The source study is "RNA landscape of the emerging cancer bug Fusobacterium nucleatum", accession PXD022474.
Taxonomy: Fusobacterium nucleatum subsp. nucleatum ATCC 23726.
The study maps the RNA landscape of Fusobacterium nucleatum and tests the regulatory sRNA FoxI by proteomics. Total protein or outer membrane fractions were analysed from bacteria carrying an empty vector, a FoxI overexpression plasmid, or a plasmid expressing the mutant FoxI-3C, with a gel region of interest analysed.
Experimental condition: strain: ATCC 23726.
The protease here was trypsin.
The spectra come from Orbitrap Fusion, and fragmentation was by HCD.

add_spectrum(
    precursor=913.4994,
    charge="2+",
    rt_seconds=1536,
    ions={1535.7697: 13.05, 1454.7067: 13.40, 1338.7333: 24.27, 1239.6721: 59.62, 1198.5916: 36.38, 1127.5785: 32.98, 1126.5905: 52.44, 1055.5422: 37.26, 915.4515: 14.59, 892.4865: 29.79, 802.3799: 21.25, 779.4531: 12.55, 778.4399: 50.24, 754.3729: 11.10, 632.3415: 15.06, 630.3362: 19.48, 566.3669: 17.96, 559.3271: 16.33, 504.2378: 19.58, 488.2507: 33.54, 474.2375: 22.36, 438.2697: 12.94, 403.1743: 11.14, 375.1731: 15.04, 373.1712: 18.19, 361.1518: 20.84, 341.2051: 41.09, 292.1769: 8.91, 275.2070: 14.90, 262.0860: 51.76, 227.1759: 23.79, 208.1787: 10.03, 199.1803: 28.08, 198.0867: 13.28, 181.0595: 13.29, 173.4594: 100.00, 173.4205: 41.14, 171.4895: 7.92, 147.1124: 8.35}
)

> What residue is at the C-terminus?
K = lysine.

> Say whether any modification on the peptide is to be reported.
Yes, the peptide bears oxidation on M4.

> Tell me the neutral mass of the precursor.
The neutral mass is 1824.984 Da, from (m/z − 1.00728) × 2.

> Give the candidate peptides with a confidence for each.
LLNM(+15.99)VLAYNPDKYKK, probability 0.99

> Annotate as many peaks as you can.
y10 = 1239.67; y9 = 1126.59; NM(+15.99) internal = 262.09; y6 = 778.44; y8 = 1055.54; b4 = 488.25; b10-H2O = 1127.58; y7 = 892.49; a2 = 199.18; y11 = 1338.73; b2 = 227.18; LNM(+15.99)V internal = 474.24; NM(+15.99)V internal = 361.15; y4 = 566.37; PDKYK internal = 632.34; y2 = 275.21; y3 = 438.27; y1 = 147.11

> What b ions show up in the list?
b2 and b4.

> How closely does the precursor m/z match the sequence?
Using the theoretical m/z of 913.4977, one obtains an error of +1.9 ppm.